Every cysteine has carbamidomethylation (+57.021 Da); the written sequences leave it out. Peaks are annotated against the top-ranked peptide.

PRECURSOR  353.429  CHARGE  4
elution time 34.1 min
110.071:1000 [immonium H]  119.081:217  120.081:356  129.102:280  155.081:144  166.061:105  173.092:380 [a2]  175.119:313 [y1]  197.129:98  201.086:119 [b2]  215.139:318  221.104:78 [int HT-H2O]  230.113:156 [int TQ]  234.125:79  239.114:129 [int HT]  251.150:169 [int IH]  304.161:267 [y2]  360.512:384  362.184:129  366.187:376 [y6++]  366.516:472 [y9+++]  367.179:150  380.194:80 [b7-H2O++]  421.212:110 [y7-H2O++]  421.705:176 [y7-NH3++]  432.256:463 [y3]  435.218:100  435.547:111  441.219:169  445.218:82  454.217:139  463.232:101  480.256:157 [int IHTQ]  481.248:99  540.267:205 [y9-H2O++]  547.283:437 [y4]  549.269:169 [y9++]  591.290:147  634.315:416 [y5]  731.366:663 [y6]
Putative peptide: AEIHTQPSDKER
Chance of being right: 99%
Mods: none
Elemental formula: C58H95N19O22
Monoisotopic mass: 1409.6899 Da
Backbone bonds with an ion: 8 of 11
Source protein: Uncharacterized protein (Q8BR82)
Residues whose order the peaks leave open: A1-E2, H4-Q6

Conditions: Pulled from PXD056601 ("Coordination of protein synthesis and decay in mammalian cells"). The analysed material came from Mus musculus. Digest: trypsin. Run on Orbitrap Exploris 480, fragmented with HCD.